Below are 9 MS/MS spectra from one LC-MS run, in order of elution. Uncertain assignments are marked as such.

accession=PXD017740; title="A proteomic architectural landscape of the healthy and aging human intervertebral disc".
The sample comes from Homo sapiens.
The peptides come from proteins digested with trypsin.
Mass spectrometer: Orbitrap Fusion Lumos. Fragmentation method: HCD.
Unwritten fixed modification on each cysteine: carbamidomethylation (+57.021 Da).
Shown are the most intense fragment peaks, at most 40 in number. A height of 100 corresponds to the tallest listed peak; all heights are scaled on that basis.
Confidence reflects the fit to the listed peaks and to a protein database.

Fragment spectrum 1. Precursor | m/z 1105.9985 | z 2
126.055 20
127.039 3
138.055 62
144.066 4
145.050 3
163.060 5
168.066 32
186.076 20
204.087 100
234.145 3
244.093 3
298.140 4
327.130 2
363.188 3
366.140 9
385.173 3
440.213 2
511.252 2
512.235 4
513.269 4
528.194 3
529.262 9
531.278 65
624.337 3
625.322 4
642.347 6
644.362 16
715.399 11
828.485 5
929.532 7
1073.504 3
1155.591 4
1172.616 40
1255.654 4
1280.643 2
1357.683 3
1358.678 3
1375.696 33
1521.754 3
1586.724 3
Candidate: N[Glycan:HexNAc2Hex3Fuc1]ETLALPAESK
Chance of being right: 90%
Alternatives: -
Formula: C90H151N15O48 | Precursor error: -0.5 ppm | Matched intensity: 90% | Neutral mass: 2209.982 Da
Peak labels: y2 at 234.145 | y3 at 363.188 | y5 at 531.278 | y6 at 644.362 | y7 at 715.399 | y8 at 828.485 | y9 at 929.532 | b2 at 244.093 | b5 at 529.262 | b6 at 642.347 | y5-H2O at 513.269 | b3-H2O at 327.130 | b4-H2O at 440.213 | b5-H2O at 511.252 | b5-NH3 at 512.235 | b6-H2O at 624.337 | b6-NH3 at 625.322 | ox HexNAc fragment at 138.055 | ox HexNAc fragment at 144.066 | ox HexNAc-2H2O at 168.066 | ox HexNAc-H2O at 186.076 | ox HexNAc at 204.087 | ox HexHexNAc at 366.140 | ox Hex2HexNAc at 528.194 | Y0 at 1172.616 | Y1 at 1375.696 | Y1+Fuc at 1521.754 | int. PAE at 298.140 | int. PAES at 385.173

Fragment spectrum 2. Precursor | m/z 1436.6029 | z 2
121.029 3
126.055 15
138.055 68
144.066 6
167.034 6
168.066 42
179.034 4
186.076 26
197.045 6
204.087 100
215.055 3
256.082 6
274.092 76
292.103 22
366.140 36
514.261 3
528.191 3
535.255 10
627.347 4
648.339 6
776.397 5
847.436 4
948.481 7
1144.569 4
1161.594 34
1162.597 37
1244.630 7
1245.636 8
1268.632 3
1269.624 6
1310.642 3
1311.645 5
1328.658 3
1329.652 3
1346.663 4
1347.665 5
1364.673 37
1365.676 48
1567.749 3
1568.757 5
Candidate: N[Glycan:HexNAc3Hex5NeuAc1]VTAQICIDK
Chance of being right: 90%
Alternatives: -
Formula: C113H190N18O65S | Precursor error: +2.7 ppm | Matched intensity: 86% | Neutral mass: 2871.191 Da
Peak labels: y4 at 535.255 | y5 at 648.339 | y6 at 776.397 | y7 at 847.436 | y8 at 948.481 | b5 at 514.261 | b6 at 627.347 | ox HexNAc fragment at 138.055 | ox HexNAc fragment at 144.066 | ox HexNAc-2H2O at 168.066 | ox HexNAc-H2O at 186.076 | ox HexNAc at 204.087 | ox NeuAc-H2O at 274.092 | ox NeuAc at 292.103 | ox HexHexNAc at 366.140 | ox Hex2HexNAc at 528.191 | Y0 at 1161.594 | Y1 at 1364.673 | Y2 at 1567.749 | Y0 isotope at 1162.597 | Y1 isotope at 1365.676 | Y2 isotope at 1568.757

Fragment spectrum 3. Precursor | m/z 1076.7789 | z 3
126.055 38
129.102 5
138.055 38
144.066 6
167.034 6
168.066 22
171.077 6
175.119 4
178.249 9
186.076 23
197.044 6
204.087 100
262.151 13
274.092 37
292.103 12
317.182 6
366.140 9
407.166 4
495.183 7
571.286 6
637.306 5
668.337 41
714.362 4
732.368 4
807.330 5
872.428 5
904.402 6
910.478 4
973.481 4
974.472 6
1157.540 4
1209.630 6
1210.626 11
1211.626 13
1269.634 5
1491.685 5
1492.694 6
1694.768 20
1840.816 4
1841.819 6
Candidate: FEN[Glycan:HexNAc4Hex3Fuc1NeuAc1]QTGFPPPDSR picked at isotope +1
Chance of being right: 90%
Alternatives: -
Formula: C133H203N23O69 | Matched intensity: 70% | Neutral mass: 3227.315 Da (M+1 peak)
Peak labels: y1 at 175.119 | y2 at 262.151 | y5 at 571.286 | y6 at 668.337 | y8 at 872.428 | y9 at 973.481 | b7-NH3 at 807.330 | ox HexNAc fragment at 138.055 | ox HexNAc fragment at 144.066 | ox HexNAc-2H2O at 168.066 | ox HexNAc-H2O at 186.076 | ox HexNAc at 204.087 | ox NeuAc-H2O at 274.092 | ox NeuAc at 292.103 | ox HexHexNAc at 366.140 | Y0 at 1491.685 | Y1 at 1694.768 | Y1+Fuc at 1840.816 | Y0 isotope at 1492.694 | Y1+Fuc isotope at 1841.819

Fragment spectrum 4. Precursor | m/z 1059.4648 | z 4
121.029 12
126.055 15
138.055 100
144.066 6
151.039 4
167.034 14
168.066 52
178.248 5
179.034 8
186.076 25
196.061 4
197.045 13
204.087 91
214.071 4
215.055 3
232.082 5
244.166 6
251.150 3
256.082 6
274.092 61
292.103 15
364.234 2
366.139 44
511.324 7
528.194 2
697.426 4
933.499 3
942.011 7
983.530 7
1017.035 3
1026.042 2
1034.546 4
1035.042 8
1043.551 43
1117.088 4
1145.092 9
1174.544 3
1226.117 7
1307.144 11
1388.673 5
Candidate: LHINHNN[Glycan:HexNAc4Hex5Fuc1NeuAc2]LTESVGPLPK picked at isotope +1
Chance of being right: 90%
Alternatives: -
Formula: C173H281N31O90 | Matched intensity: 79% | Neutral mass: 4233.830 Da (M+1 peak)
Peak labels: y2 at 244.166 | y5 at 511.324 | y7 at 697.426 | b2 at 251.150 | b3 at 364.234 | ox HexNAc fragment at 138.055 | ox HexNAc fragment at 144.066 | ox HexNAc-2H2O at 168.066 | ox HexNAc-H2O at 186.076 | ox HexNAc at 204.087 | ox NeuAc-H2O at 274.092 | ox NeuAc at 292.103 | ox HexHexNAc at 366.139 | ox Hex2HexNAc at 528.194 | Y0 2+ at 942.011 | Y1 2+ at 1043.551 | Y2 2+ at 1145.092 | Y3 2+ at 1226.117 | Y4 2+ at 1307.144

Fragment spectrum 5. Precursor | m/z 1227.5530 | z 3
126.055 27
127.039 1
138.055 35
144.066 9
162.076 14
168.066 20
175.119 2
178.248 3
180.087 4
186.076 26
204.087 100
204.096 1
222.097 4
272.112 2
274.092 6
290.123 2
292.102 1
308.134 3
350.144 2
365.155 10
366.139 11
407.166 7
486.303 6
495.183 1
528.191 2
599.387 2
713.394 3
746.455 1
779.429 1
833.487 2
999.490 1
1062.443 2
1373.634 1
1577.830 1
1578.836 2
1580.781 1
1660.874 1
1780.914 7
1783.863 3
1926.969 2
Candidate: MIENGSLSFLPTLR plus an N-glycan near 2102 Da; its composition is open, taking the precursor as the M+1 isotope peak
Chance of being right: 90%
Alternatives: -
Neutral mass: 3679.637 Da
Peak labels: y1 at 175.119 | y4 at 486.303 | y5 at 599.387 | y6 at 746.455 | y7 at 833.487 | ox HexNAc fragment at 138.055 | ox HexNAc fragment at 144.066 | ox HexNAc-2H2O at 168.066 | ox HexNAc-H2O at 186.076 | ox HexNAc at 204.087 | ox HexHexNAc at 366.139 | ox Hex2HexNAc at 528.191 | Y0 at 1577.830 | Y1 at 1780.914 | Y1+Fuc at 1926.969 | Y0 isotope at 1578.836

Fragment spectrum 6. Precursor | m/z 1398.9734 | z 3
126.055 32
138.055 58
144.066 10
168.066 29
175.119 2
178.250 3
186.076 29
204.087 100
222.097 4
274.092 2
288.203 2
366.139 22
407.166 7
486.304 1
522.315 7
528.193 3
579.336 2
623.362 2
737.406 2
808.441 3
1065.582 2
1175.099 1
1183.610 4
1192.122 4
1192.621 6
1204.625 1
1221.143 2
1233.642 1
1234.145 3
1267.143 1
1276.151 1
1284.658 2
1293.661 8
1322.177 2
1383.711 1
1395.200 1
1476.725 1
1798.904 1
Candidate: LGLSFNSISAVDNGSLANTPHLR, glycosylated (about 1810 Da of glycan, composition uncertain), taking the precursor as the M+2 isotope peak
Chance of being right: 90%
Alternatives: -
Neutral mass: 4193.898 Da
Peak labels: y1 at 175.119 | y2 at 288.203 | y4 at 522.315 | y5 at 623.362 | y6 at 737.406 | y7 at 808.441 | y10 at 1065.582 | b12 at 1204.625 | ox HexNAc fragment at 138.055 | ox HexNAc fragment at 144.066 | ox HexNAc-2H2O at 168.066 | ox HexNAc-H2O at 186.076 | ox HexNAc at 204.087 | ox HexHexNAc at 366.139 | ox Hex2HexNAc at 528.193 | Y0 2+ at 1192.122 | Y1 2+ at 1293.661 | Y2 2+ at 1395.200 | Y0 2+ isotope at 1192.621

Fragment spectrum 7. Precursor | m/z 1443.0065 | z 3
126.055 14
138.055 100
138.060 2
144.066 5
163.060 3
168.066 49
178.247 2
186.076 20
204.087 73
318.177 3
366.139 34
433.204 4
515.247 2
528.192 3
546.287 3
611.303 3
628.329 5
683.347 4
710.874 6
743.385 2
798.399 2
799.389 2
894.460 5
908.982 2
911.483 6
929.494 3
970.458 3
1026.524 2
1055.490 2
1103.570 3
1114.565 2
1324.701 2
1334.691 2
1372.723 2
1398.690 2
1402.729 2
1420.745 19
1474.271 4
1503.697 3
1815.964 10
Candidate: IADTN[Glycan:HexNAc3Hex6]ITSIPQGLPPSLTELHLDGNK picked at isotope +1
Chance of being right: 90%
Alternatives: -
Formula: C180H297N35O86 | Matched intensity: 89% | Neutral mass: 4325.998 Da (M+1 peak)
Peak labels: y3 at 318.177 | y4 at 433.204 | y5 at 546.287 | y6 at 683.347 | y9 at 1026.524 | y13 at 1420.745 | y13 2+ at 710.874 | y17 at 1815.964 | b5 at 515.247 | b6 at 628.329 | b9 at 929.494 | b13 at 1324.701 | y13-H2O at 1402.729 | b6-NH3 at 611.303 | b8-H2O at 798.399 | b8-NH3 at 799.389 | b9-H2O at 911.483 | ox HexNAc fragment at 138.055 | ox HexNAc fragment at 144.066 | ox HexNAc-2H2O at 168.066 | ox HexNAc-H2O at 186.076 | ox HexNAc at 204.087 | ox HexHexNAc at 366.139 | ox Hex2HexNAc at 528.192 | Y0 2+ at 1372.723 | Y1 2+ at 1474.271

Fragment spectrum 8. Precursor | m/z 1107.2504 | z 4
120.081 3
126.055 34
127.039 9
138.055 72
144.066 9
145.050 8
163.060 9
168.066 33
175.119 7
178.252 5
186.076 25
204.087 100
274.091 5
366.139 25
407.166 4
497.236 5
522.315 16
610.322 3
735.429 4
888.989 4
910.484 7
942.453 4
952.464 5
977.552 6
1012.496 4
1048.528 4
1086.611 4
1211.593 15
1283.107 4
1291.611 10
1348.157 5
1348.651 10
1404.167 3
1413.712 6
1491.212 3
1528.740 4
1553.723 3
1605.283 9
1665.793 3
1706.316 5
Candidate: none found
Neutral mass: 4424.972 Da

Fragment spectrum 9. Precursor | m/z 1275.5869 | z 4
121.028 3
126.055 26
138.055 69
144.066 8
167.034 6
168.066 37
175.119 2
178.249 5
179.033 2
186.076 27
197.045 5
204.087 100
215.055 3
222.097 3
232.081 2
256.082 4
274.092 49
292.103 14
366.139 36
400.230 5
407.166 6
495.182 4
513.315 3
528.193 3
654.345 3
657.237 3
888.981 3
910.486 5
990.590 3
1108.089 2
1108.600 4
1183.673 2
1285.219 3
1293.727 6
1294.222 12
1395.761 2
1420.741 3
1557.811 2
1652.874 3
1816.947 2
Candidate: none found
Neutral mass: 5098.318 Da